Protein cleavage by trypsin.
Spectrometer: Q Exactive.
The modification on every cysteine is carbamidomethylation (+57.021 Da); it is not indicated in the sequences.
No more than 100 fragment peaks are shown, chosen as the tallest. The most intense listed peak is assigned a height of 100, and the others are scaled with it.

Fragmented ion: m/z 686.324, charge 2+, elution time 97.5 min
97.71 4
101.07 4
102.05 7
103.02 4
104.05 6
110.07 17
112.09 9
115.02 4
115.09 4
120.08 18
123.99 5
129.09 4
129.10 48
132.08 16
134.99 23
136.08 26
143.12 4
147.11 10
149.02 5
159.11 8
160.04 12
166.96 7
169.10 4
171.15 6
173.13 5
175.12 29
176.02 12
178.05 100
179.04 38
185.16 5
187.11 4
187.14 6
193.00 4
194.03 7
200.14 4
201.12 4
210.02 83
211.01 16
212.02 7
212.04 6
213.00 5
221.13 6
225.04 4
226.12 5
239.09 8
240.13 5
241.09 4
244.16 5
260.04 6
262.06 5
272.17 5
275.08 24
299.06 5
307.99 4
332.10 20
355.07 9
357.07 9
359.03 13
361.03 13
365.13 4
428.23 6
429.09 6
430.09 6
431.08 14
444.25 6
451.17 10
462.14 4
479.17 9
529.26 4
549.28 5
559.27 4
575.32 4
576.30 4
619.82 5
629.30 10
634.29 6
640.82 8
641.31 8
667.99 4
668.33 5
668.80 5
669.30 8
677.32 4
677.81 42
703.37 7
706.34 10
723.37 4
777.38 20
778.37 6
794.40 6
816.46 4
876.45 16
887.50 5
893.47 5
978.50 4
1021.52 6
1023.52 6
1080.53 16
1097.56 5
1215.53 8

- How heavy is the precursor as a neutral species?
  By the relation M = (m/z − 1.00728) × 2, M is 1370.633 Da.

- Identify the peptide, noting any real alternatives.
  1. NCGFVAFMNRR	99%

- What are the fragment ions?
  104.05 → immonium M
112.09 → immonium R-NH3
120.08 → immonium F
175.12 → y1
275.08 → b2
332.10 → b3
365.13 → internal-CGF
428.23 → y3-NH3
451.17 → a4
462.14 → b4-NH3
479.17 → b4
549.28 → y9^2
559.27 → y4-NH3
576.30 → y4
629.30 → y10^2
677.32 → parent-H2O^2
677.81 → parent-NH3^2
706.34 → y5-NH3
723.37 → y5
777.38 → y6-NH3
794.40 → y6
876.45 → y7-NH3
893.47 → y7
1023.52 → y8-NH3
1080.53 → y9-NH3
1097.56 → y9

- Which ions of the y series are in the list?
  y1, y4, y5, y6, y7, y9 and y10.

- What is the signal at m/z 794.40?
  m/z 794.40 represents y6, namely the last 6 residues (AFMNRR), charge 1+.

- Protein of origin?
  U2 snRNP-associated SURP motif-containing protein (U2SURP, O15042, Homo sapiens), residues 319 to 329 (not unique: other genes encoding it, 1).